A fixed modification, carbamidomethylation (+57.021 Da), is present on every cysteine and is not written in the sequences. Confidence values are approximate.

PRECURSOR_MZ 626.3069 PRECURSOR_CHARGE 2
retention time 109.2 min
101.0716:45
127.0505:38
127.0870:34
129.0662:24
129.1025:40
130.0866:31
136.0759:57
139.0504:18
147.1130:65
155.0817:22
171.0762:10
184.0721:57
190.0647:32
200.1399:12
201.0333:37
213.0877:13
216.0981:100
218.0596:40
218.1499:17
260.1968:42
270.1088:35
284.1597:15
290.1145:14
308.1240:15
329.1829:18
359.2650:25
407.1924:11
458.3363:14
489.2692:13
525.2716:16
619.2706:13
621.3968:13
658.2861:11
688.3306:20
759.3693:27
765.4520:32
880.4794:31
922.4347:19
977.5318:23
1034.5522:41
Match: GCGPDGSYVVLK (very strong)
Elemental formula: C54H86N14O18S | Calculated monoisotopic mass: 1250.5965 Da | Mass error: +2.2 ppm | Share of listed intensity explained: 58% | Cleavages seen: 9 of 11 | Protein match: Succinate dehydrogenase flavoprotein subunit (sdhA, A0ABR4RIV5) | Position in protein: 307-318 | Observed mass: 1250.599 Da | Stretches of unproven order: G1-C2, G6-S7
Fragment matches: [(147.1130, "y1"), (136.0759, "immonium Y"), (260.1968, "y2"), (1034.5522, "y10"), (218.0596, "b2"), (129.1025, "y1-H2O"), (270.1088, "internal GPD"), (127.0870, "internal GP-CO"), (190.0647, "a2"), (765.4520, "y7"), (130.0866, "y1-NH3"), (880.4794, "y8"), (359.2650, "y3"), (977.5318, "y9"), (155.0817, "internal GP"), (308.1240, "internal GSY"), (290.1145, "internal GSY-H2O"), (458.3363, "y4"), (213.0877, "internal PD"), (619.2706, "internal PDGSYV"), (489.2692, "y9^2"), (621.3968, "y5"), (407.1924, "internal GSYV")]
Likely also present: TNLYAYGSYAK [z=2] - b2 216.0981, y2 218.1499, b3 329.1829, y6 688.3306, y7 759.3693, y8 922.4347

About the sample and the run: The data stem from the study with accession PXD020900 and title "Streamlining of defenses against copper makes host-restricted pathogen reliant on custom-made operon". Sample source (organism): Bordetella bronchiseptica. The study examines how Bordetella species cope with copper excess. Bacteria grown in Stainer-Scholte medium with or without 2 mM CuSO4 were analysed by shotgun proteomics of soluble and insoluble fractions to find copper-induced proteins. Experimental condition: material: cells; medium: Stainer-Scholte medium. Digest: trypsin. The instrument used was Q Exactive.